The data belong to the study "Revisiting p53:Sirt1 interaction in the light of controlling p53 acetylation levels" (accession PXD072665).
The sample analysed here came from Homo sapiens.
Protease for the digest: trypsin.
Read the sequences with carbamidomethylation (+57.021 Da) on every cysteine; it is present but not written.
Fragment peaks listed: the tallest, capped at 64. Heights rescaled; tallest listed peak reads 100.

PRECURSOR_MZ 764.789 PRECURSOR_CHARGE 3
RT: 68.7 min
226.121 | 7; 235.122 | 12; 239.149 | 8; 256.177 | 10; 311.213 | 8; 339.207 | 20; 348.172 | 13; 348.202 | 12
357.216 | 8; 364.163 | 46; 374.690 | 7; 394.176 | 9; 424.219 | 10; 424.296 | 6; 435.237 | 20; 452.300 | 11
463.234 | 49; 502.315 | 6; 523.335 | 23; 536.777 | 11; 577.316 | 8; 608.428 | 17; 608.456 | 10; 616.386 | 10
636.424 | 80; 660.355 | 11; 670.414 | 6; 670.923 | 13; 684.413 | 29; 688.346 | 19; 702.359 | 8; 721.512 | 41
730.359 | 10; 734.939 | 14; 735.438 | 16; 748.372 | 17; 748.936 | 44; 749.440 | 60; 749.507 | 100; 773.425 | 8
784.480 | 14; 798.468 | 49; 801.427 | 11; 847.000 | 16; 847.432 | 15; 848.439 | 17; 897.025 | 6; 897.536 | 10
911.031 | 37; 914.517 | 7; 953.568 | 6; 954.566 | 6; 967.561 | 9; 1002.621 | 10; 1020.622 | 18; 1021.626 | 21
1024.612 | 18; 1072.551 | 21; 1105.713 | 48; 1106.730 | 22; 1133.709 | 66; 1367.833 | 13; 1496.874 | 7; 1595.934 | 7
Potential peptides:
1. VRPVALIPSSIPHEVPQILIN, 99%
Formula: C106H178N28O28
Calculated monoisotopic mass: 2291.3365 Da
Cleavages seen: 13 of 20
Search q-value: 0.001
Protein's organism: Homo sapiens
Neutral mass: 2291.345 Da
Termini: one end was not made by the enzyme
Annotated peaks:
226.121	PQ internal
235.122	PH internal
239.149	b2-NH3
256.177	b2
339.207	PQI internal
348.202	IPH internal
364.163	PHE internal
435.237	SIPH internal
452.300	b4
463.234	PHEV internal
523.335	b5
608.428	a6
636.424	b6
684.413	b13++
688.346	PHEVPQ internal
721.512	a7
748.936	b14++
749.440	b14++ 13C
749.507	b7
798.468	b15++
847.000	b16++
911.031	b17++
967.561	b18++
1002.621	b10-H2O
1020.622	b10
1021.626	b10 13C
1105.713	a11
1133.709	b11
1367.833	b13
1496.874	b14
1595.934	b15